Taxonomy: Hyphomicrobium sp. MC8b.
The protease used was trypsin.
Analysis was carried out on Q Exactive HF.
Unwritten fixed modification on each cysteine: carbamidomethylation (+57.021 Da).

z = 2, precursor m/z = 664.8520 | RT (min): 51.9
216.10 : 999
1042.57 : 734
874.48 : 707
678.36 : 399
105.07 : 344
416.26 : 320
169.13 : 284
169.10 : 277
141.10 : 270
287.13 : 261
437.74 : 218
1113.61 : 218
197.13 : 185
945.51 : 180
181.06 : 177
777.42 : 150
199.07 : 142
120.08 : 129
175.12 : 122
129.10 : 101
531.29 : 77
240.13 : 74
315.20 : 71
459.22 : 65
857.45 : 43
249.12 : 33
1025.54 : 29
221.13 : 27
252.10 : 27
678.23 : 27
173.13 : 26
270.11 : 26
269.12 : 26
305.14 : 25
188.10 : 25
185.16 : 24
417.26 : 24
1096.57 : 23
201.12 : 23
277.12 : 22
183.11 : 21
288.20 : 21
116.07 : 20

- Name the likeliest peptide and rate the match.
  {"SQAPAPVFDQIR": 0.99}

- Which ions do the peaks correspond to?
  120.08: F immonium
141.10: AP-CO internal
169.10: AP internal
169.13: PV-CO internal
175.12: y1
188.10: a2
197.13: PV internal
199.07: b2-NH3
216.10: b2
240.13: APA internal
269.12: b3-H2O
270.11: b3-NH3
287.13: b3
288.20: y2
416.26: y3
437.74: y7(2+)
459.22: PVFD internal
531.29: y4
678.36: y5
777.42: y6
857.45: y7-NH3
874.48: y7
945.51: y8
1025.54: y9-NH3
1042.57: y9
1096.57: y10-NH3
1113.61: y10

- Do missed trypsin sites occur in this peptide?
  None were missed.

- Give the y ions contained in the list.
  y1, y2, y3, y4, y5, y6, y7, y8, y9 and y10.

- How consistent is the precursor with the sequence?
  The error is +0.8 ppm relative to the theoretical m/z of 664.8515.

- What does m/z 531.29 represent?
  mz=531.29; ion=y4; description=the last 4 residues (DQIR), charge 1+